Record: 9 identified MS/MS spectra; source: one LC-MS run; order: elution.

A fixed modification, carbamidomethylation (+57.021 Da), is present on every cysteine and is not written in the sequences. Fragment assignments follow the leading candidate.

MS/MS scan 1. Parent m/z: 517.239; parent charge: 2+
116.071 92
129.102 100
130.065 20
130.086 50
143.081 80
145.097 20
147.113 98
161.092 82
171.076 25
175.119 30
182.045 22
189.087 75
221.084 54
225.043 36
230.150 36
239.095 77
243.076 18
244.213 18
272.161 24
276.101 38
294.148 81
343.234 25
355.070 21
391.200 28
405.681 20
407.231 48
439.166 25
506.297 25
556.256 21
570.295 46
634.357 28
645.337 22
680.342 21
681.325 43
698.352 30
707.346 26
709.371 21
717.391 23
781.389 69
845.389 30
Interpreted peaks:
129.102	y1-H2O
130.086	y1-NH3
147.113	y1
161.092	a2
171.076	b2-H2O
189.087	b2
230.150	y2-CH4SO
294.148	y2
343.234	y3-CH4SO
407.231	y3
439.166	internal-M[Oxidation]QY
506.297	y4-CH4SO
570.295	y4
634.357	y5-CH4SO
681.325	y5-NH3
698.352	y5
781.389	y6-CH4SO
845.389	y6
Putative IDs:
1. STM[Oxidation]QYIM[Oxidation]K (prob. 99%)

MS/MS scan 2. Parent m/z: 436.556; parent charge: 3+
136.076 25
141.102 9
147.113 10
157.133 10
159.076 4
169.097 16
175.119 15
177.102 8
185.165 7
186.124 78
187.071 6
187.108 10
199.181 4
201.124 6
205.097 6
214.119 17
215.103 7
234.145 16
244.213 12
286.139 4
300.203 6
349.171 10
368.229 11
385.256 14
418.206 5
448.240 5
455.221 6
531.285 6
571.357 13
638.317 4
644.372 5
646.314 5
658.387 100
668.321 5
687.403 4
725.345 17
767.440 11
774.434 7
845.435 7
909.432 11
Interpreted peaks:
147.113	y1
187.108	a2
215.103	b2
286.139	b3
455.221	y8++
638.317	y5
845.435	y8-CH4SO
909.432	y8
Putative IDs:
1. VDALGDVDTM[Oxidation]KK (prob. 90%)

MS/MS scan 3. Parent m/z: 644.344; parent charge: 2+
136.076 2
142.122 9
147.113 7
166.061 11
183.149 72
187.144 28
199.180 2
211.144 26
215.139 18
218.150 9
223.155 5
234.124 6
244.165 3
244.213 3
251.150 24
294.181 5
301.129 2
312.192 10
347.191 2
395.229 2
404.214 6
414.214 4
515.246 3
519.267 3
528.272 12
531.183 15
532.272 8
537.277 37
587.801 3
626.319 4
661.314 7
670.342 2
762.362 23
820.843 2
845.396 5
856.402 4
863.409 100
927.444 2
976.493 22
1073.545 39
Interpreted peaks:
147.113	y1
183.149	internal-PI-CO
187.144	a2
211.144	internal-PI
215.139	b2
218.150	y2
294.181	b3-H2O
312.192	b3
347.191	y3
404.214	y4
515.246	y5-NH3
528.272	y10-H2O++
532.272	y5
537.277	y10++
587.801	y11++
661.314	y6
670.342	internal-PITTEQ
762.362	y7
845.396	y8-H2O
863.409	y8
976.493	y9
1073.545	y10
Putative IDs:
1. ITPITTEQGEAK (prob. 99%)

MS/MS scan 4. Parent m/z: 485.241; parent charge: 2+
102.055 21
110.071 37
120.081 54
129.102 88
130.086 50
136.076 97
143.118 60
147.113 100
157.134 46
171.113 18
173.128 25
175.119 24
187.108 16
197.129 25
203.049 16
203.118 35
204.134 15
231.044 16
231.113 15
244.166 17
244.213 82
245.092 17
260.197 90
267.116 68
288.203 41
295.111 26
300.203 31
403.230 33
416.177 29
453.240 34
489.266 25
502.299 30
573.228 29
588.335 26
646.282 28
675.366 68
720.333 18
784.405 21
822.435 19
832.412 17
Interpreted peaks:
120.081	F immonium
129.102	y1-H2O
130.086	y1-NH3
147.113	y1
231.113	b2-CH4SO
260.197	y2
267.116	a2
295.111	b2
416.177	internal-SVND
453.240	prec-CH4SO++
489.266	y4
588.335	y5
646.282	b6-CH4SO
675.366	y6
822.435	y7
Putative IDs:
1. M[Oxidation]FSVNDIK (prob. 99%)

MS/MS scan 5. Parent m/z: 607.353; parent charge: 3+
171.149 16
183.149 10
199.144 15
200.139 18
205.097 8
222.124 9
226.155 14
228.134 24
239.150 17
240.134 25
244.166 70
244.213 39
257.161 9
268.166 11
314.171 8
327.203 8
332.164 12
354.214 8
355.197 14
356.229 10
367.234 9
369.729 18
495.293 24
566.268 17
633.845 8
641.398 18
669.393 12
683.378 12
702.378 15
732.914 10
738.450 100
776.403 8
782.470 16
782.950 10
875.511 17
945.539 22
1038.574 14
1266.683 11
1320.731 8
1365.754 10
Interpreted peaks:
171.149	internal-VV-CO
199.144	internal-VV
200.139	internal-QV-CO
226.155	y2-H2O
228.134	internal-QV
239.150	b2-H2O
240.134	b2-NH3
244.166	y2
257.161	b2
268.166	internal-PGI
314.171	internal-VVD
327.203	internal-QVV
354.214	y3-H2O
355.197	y3-NH3
356.229	b3
367.234	internal-PGIV
369.729	y7++
495.293	internal-PGIVQ
633.845	y11++
641.398	y6
669.393	b6
683.378	y12++
732.914	y13++
738.450	y7
782.470	b7
875.511	y8
945.539	b8
1038.574	y9
1266.683	y11
1365.754	y12
Putative IDs:
1. KQVVVDIYHPGIVQPK (prob. 99%)

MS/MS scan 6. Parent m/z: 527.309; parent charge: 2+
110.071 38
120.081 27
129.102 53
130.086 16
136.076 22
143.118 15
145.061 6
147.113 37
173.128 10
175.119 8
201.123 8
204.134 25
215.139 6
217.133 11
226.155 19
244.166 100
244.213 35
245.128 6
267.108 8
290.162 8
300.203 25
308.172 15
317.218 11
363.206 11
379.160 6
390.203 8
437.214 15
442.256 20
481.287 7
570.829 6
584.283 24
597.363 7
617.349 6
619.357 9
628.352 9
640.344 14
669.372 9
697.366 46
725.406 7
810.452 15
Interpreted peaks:
110.071	H immonium
120.081	F immonium
129.102	y1-H2O
130.086	y1-NH3
143.118	a2
147.113	y1
226.155	y2-H2O
244.166	y2
267.108	internal-HE
290.162	b3-H2O
308.172	b3
390.203	internal-EFL
437.214	b4
442.256	y7++
584.283	b5
669.372	a6
697.366	b6
810.452	b7
Putative IDs:
1. GLHEFLIPK (prob. 99%)

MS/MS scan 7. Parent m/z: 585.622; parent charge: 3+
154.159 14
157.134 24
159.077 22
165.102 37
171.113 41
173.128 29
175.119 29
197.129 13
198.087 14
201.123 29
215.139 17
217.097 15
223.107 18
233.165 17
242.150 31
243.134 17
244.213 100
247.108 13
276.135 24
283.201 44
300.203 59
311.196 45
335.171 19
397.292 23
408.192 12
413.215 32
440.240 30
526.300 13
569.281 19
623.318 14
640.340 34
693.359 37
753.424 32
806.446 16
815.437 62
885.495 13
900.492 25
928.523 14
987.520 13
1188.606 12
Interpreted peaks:
276.135	b2
413.215	y3
526.300	y4
623.318	y5-NH3
640.340	y5
753.424	y6
900.492	y7
987.520	y8
1188.606	y10
Putative IDs:
1. FQQYNSSFLNLHEK (prob. 99%)

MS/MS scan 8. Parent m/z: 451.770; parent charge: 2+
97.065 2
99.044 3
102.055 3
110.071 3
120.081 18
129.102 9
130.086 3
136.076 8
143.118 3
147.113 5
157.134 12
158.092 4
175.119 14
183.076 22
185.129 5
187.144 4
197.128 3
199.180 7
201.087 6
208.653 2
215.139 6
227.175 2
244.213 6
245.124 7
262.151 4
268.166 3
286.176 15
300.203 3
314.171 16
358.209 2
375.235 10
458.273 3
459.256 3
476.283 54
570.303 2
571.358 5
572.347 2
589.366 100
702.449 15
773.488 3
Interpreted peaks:
102.055	a1
157.134	internal-AI-CO
158.092	y1-NH3
175.119	y1
183.076	b2-H2O
185.129	internal-AI
187.144	internal-IT-CO
197.128	internal-IT-H2O
199.180	internal-II-CO
201.087	b2
215.139	internal-IT
227.175	internal-II
245.124	y2-NH3
262.151	y2
286.176	a3
314.171	b3
358.209	y3-NH3
375.235	y3
458.273	y4-H2O
459.256	y4-NH3
476.283	y4
571.358	y5-H2O
589.366	y5
702.449	y6
773.488	y7
Putative IDs:
1. [Acetyl]-SAIITLSR (prob. 99%)

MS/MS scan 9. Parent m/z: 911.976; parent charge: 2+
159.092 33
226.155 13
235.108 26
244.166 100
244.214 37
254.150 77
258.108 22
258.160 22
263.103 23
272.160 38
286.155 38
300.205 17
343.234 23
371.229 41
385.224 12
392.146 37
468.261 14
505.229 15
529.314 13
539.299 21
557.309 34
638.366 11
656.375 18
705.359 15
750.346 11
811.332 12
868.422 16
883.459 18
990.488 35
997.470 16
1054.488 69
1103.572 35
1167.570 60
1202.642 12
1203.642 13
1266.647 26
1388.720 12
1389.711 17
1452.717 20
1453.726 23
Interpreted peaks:
159.092	W immonium
226.155	y2-H2O
244.166	y2
254.150	b3-H2O
258.160	internal-VW-CO
272.160	b3
286.155	internal-VW
343.234	y3
371.229	b4
385.224	internal-VWV
529.314	a5
539.299	b5-H2O
557.309	b5
638.366	b6-H2O
656.375	b6
705.359	y6
868.422	y7
990.488	y9-CH4SO
997.470	y8
1054.488	y9
1103.572	y10-CH4SO
1167.570	y10
1202.642	y11-CH4SO
1203.642	y11-CH4SO isotope
1266.647	y11
1388.720	y12-CH4SO
1389.711	y12-CH4SO isotope
1452.717	y12
1453.726	y12 isotope
Putative IDs:
1. ASIVWVIGEYSQM[Oxidation]VPK (prob. 99%)

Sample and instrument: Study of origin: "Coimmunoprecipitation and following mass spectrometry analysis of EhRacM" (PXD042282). The sample was sourced from Entamoeba histolytica HM-1:IMSS. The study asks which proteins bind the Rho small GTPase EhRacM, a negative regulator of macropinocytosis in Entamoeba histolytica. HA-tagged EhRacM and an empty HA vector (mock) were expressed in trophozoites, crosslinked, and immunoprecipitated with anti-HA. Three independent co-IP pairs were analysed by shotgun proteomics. Sample conditions: strain: HM-1:IMSS; material: trophozoites; genotype: HA-EhRacM overexpression; treatment: DSP crosslinking; medium: BIS medium; extract: anti-HA co-immunoprecipitation eluate. Proteins were subjected to digestion with trypsin. Instrument: Orbitrap Fusion Lumos.